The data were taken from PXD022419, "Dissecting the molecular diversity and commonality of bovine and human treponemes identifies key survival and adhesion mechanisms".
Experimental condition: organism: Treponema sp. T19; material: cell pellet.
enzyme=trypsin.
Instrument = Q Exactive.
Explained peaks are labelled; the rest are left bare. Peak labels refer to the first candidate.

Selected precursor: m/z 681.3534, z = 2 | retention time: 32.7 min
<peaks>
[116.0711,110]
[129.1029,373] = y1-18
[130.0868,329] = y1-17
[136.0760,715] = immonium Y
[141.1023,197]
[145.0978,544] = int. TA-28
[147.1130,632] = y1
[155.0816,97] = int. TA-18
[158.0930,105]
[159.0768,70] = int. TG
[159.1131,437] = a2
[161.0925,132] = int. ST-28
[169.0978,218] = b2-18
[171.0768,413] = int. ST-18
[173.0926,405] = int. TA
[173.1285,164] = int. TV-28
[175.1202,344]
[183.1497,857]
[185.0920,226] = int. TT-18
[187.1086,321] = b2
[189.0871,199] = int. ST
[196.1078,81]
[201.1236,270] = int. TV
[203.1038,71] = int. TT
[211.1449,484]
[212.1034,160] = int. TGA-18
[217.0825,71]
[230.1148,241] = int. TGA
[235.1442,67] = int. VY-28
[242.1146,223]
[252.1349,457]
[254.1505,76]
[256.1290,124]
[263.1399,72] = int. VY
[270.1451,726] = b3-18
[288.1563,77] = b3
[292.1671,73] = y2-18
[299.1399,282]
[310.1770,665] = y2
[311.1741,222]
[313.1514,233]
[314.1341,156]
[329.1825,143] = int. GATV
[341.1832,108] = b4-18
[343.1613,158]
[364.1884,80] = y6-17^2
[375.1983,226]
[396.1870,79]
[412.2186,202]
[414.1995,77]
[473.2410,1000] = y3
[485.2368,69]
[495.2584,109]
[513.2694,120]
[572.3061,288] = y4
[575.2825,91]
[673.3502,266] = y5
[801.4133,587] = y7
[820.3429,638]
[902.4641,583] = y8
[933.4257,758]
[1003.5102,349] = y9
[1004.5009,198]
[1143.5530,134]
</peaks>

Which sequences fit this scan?
VSTATTGATVYYK
Certainty: 99%
Could also be: n/a

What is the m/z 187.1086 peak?
The peak at m/z 187.1086 is the ion b2, which here means the first 2 residues (VS), charge 1+.

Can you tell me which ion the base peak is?
The signal at m/z 473.2410 is annotated y3: the last 3 residues (YYK), charge 1+.

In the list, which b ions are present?
b2 and b3.

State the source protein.
Polymorphic outer membrane protein (HMPREF9195_00209, A0AA87NVD5, Treponema medium), residues 360 to 372.